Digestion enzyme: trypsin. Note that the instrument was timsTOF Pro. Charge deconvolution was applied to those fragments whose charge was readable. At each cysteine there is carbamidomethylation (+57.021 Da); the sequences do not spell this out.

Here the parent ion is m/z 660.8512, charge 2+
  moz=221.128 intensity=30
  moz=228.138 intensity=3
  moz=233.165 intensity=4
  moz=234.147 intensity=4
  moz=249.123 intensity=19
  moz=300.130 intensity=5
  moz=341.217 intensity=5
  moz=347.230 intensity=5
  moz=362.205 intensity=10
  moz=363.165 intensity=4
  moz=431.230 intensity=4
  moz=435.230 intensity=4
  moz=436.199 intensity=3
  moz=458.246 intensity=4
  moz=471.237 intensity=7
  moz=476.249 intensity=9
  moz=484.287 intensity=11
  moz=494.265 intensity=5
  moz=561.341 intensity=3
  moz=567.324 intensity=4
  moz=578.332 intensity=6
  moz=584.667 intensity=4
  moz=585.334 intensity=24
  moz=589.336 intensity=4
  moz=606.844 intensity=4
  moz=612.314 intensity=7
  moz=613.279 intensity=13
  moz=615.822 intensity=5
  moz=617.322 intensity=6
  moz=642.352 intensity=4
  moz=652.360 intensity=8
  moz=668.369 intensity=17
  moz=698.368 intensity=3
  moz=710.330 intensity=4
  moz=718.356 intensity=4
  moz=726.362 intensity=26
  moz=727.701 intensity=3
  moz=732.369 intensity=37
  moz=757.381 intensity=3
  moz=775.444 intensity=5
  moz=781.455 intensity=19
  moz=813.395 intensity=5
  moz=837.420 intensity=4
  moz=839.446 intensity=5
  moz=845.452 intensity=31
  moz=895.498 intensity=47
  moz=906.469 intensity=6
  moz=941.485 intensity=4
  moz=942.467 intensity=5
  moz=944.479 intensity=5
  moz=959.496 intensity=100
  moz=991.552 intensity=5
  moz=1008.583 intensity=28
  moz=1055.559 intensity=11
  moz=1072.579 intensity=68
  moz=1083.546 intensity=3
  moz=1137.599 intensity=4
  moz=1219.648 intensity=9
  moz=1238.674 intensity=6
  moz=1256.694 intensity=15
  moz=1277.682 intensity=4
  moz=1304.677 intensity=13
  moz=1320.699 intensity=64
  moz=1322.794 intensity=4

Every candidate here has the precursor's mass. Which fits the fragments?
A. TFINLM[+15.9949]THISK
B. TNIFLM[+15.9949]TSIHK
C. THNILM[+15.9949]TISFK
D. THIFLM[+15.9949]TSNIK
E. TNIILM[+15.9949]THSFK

A, namely TFINLM[+15.9949]THISK. The matched b and y ions number 14 for A, 8 for B, 2 for C, 1 for D and 1 for E.

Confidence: almost certain
Peak annotations: a(2) at 221.13, y(2) at 234.15, b(2) at 249.12, internal INL at 341.22, y(3) at 347.23, b(3) at 362.21, b(4) at 476.25, y(4) at 484.29, a(5) at 561.34, y(5)-H2O at 567.32, y(5) at 585.33, b(5) at 589.34, y(6)-CH4SO at 668.37, b(6)-H2O at 718.36, y(6) at 732.37, y(7)-CH4SO at 781.46, b(7) at 837.42, y(7) at 845.45, y(8)-CH4SO at 895.50, y(8)-H2O at 941.49, y(8)-NH3 at 942.47, y(8) at 959.50, y(9)-CH4SO at 1008.58, y(9)-NH3 at 1055.56, y(9) at 1072.58, y(10) at 1219.65, parent at 1320.70